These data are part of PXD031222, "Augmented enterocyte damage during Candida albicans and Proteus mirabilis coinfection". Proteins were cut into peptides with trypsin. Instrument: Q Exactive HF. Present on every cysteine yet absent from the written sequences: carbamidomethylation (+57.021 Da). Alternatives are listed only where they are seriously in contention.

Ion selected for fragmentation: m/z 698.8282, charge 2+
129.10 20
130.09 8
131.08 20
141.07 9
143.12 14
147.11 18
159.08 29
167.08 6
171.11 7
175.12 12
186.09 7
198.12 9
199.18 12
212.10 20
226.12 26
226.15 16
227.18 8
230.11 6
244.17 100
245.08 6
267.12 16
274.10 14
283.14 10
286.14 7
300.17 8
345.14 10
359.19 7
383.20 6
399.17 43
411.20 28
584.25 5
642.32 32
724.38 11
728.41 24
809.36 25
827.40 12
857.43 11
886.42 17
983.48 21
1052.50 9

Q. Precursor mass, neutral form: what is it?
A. M = (m/z − 1.00728) × 2 = 1395.642 Da.

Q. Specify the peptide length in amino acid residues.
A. 13 amino acid residues.

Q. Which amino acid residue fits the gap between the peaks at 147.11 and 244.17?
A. The separation is 97.06, consistent with proline (P) at residue mass 97.05.

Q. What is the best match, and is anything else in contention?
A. ASADPQGQPWDPK
Posterior probability: 99%

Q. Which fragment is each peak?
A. {"y1-H2O": 129.10, "y1-NH3": 130.09, "a2": 131.08, "b2-H2O": 141.07, "y1": 147.11, "b2": 159.08, "int. QG": 186.09, "int. PQ-CO": 198.12, "b3-H2O": 212.10, "int. PQ": 226.12, "y2-H2O": 226.15, "b3": 230.11, "y2": 244.17, "int. SAD": 274.10, "int. PQG": 283.14, "b4": 345.14, "y3": 359.19, "int. PWD": 399.17, "int. PQGQ": 411.20, "y5": 642.32, "y7": 827.40}

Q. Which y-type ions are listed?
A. y1, y2, y3, y5 and y7.